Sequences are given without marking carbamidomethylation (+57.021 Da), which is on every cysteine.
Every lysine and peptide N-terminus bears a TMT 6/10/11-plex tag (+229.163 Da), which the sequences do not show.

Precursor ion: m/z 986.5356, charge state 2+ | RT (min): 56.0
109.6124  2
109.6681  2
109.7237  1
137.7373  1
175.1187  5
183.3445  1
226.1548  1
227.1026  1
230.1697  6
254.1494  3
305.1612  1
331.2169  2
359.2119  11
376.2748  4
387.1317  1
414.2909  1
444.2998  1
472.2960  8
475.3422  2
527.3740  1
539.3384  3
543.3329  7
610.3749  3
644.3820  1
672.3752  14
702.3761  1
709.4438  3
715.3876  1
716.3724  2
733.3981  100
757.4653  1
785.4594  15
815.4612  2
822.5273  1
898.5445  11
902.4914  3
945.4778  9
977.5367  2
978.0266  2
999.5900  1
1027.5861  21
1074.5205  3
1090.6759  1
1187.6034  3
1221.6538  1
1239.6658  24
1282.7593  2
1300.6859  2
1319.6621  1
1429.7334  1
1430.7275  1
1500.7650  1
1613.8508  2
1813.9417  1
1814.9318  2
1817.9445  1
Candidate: ELAELLEPDPGSGLFR (99%)
Calculated monoisotopic mass: 1971.0516 Da; Cleavages seen: 9 of 15; Precursor neutral mass: 1971.057 Da
Marked peaks: 733.3981: y7 | 1239.6658: b9 | 1027.5861: b7 | 785.4594: b5 | 672.3752: b4 | 898.5445: b6 | 359.2119: b1 | 945.4778: y9 | 472.2960: b2 | 543.3329: b3 | 230.1697: intact tag | 175.1187: y1 | 1187.6034: y11 | 1074.5205: y10 | 716.3724: y7-NH3 | 331.2169: a1 | 1300.6859: y12 | 978.0266: parent-NH3^2+ | 1613.8508: y15 | 444.2998: a2 | 1221.6538: b9-H2O | 757.4653: a5 | 1500.7650: y14 | 644.3820: a4 | 1430.7275: y13 iso1 | 1429.7334: y13 | 227.1026: internal EP | 999.5900: a7 | 715.3876: y7-H2O | 305.1612: y2-NH3

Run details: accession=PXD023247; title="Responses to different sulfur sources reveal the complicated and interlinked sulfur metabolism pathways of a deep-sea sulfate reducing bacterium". The sample is from Oceanidesulfovibrio marinus. Enzyme: trypsin. Setup: Q Exactive Plus, HCD.